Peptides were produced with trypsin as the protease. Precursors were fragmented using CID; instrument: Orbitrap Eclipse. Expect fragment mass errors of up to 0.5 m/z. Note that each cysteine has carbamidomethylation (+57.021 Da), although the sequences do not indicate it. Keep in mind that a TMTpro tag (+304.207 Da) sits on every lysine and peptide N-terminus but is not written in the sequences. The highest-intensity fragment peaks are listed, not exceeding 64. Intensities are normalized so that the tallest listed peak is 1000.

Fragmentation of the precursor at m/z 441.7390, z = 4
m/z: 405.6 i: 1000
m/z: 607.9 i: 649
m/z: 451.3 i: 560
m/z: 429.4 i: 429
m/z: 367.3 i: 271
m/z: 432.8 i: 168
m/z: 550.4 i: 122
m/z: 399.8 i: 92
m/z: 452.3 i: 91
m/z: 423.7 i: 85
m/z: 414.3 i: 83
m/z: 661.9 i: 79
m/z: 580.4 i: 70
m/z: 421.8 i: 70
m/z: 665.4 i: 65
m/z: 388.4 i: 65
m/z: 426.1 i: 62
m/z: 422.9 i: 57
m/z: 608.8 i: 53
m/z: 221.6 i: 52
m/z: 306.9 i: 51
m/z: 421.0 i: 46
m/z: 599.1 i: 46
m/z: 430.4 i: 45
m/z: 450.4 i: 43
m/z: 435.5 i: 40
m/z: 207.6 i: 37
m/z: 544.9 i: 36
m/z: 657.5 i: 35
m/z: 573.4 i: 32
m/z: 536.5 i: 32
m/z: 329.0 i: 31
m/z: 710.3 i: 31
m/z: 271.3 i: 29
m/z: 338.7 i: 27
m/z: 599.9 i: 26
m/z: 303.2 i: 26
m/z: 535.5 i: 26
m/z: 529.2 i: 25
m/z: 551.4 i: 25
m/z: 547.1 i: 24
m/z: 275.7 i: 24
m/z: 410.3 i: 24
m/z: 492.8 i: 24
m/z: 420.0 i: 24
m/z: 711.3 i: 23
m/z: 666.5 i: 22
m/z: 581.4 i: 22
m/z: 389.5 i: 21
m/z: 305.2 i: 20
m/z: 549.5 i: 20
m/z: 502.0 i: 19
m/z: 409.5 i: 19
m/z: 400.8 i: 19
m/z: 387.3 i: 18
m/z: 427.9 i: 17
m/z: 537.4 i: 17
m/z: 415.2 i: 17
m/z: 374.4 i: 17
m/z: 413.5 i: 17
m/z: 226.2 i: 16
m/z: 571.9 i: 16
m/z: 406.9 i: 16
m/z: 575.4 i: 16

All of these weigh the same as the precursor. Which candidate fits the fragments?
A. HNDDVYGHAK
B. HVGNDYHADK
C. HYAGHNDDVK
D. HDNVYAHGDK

HYAGHNDDVK, choice C.

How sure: very strong, 99%
Peak identities: 367.3 = b4++ or b7+++, 405.6 = b8+++, 414.3 = a1+, 451.3 = y1+, 452.3 = y1+ isotope, 550.4 = y2+ or b7++, 607.9 = b8++, 665.4 = y3+, 666.5 = y3+ isotope